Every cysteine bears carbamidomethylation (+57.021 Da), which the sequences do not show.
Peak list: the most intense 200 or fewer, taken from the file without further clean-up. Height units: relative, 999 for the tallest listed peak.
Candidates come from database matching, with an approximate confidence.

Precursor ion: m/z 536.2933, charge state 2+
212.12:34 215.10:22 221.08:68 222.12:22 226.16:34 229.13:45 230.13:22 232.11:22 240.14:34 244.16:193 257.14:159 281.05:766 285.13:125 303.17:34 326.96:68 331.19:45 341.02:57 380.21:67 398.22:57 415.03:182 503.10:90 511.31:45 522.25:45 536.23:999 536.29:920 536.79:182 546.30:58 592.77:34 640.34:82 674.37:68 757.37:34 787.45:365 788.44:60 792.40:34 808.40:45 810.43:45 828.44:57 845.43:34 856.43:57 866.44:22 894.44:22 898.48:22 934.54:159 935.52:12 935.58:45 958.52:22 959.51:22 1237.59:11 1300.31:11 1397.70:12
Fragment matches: {"244.16": "y2", "331.19": "y3", "674.37": "y6", "787.45": "y7", "934.54": "y8", "285.13": "b2", "398.22": "b3", "511.31": "b4", "640.34": "b5", "380.21": "b3-H2O", "257.14": "a2", "536.29": "prec²⁺", "536.79": "prec²⁺ M+1"}
Top candidate: HFLIETSPK (confidence 0.99)
PTMs: none
Chemical formula: C50H78N12O14
Calculated monoisotopic mass: 1070.5760 Da
Error: -3.7 ppm
Explained intensity: 44%
Bond coverage: 7 of 8
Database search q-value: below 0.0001

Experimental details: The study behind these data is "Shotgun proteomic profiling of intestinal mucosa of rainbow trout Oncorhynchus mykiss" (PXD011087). The biological material was derived from Oncorhynchus mykiss. Sample details: material: posterior intestinal mucosa; treatment: mock exposure (sterile tryptic soya broth); time: 3 days post exposure; extract: FASP tryptic digest. The protease used was trypsin. Instrument for these spectra: TripleTOF 5600.